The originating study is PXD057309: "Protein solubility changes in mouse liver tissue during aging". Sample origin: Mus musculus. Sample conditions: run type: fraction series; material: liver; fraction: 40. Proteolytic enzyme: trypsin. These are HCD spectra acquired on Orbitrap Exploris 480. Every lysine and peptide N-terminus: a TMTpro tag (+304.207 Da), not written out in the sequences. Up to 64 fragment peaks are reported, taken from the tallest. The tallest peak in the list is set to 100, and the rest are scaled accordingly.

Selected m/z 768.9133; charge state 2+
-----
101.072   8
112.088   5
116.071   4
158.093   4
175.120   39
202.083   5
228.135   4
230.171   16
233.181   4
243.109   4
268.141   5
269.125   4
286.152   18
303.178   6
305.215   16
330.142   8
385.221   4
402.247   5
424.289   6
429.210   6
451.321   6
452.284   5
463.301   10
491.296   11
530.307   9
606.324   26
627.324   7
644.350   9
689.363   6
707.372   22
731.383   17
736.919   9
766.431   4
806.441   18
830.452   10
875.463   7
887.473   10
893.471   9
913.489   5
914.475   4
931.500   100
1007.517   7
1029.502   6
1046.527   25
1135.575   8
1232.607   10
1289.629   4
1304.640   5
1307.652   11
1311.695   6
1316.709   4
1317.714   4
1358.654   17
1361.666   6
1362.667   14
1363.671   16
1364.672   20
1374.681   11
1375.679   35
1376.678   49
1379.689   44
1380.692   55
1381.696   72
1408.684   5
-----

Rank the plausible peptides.
WDTVSNQVQR - 0.99

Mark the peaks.
- imm(Q), 101.072
- imm(R-NH3), 112.088
- y1-NH3, 158.093
- y1, 175.120
- internal SN, 202.083
- internal QV, 228.135
- internal NQ, 243.109
- y2-NH3, 286.152
- y2, 303.178
- whole tag, 305.215
- internal SNQ, 330.142
- y3-NH3, 385.221
- y3, 402.247
- internal VSNQ, 429.210
- a1, 463.301
- b1, 491.296
- y4, 530.307
- b2, 606.324
- y5-NH3, 627.324
- y5, 644.350
- b3-H2O, 689.363
- b3, 707.372
- y6, 731.383
- b4, 806.441
- y7, 830.452
- b5-H2O, 875.463
- b5, 893.471
- y8-H2O, 913.489
- y8-NH3, 914.475
- y8, 931.500
- b6, 1007.517
- y9-NH3, 1029.502
- y9, 1046.527
- b7, 1135.575

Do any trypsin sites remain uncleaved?
Count: 0.

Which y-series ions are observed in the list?
y1, y2, y3, y4, y5, y6, y7, y8 and y9.